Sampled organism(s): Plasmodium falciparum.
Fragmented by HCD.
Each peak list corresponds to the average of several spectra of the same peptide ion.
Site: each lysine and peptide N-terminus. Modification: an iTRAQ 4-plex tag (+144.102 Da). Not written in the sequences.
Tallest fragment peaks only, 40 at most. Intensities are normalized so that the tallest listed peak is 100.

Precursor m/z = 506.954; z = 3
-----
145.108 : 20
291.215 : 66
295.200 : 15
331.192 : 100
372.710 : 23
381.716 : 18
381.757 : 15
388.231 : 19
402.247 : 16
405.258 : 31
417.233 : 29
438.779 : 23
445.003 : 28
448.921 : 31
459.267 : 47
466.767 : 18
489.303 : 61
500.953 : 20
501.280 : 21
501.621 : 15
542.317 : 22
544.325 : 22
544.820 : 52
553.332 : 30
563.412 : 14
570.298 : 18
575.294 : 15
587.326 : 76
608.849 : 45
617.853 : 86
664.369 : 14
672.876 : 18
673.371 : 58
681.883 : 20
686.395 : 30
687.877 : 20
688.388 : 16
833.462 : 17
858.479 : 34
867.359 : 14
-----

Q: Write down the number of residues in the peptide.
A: A total of 11 residues.

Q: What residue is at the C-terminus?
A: Arginine (R)

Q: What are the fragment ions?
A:
  145.108 intact tag
  331.192 b3²⁺
  372.710 b4-H2O²⁺
  381.716 b4²⁺
  388.231 internal-KD
  402.247 y3
  417.233 b5²⁺
  459.267 y4
  466.767 b6²⁺
  500.953 precursor-H2O³⁺
  501.280 precursor-NH3³⁺
  501.621 precursor-NH3³⁺ iso1
  570.298 y5-NH3
  587.326 y5
  672.876 b10²⁺
  686.395 y6
  833.462 b5
  858.479 y8

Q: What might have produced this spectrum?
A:
- EKDTAVQGNIR | confident

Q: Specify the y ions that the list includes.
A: y3, y4, y5, y6 and y8.

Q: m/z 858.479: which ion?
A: m/z 858.479 corresponds to y8, i.e. the last 8 residues (TAVQGNIR), charge 1+.

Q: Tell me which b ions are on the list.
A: b3, b4, b5, b6 and b10.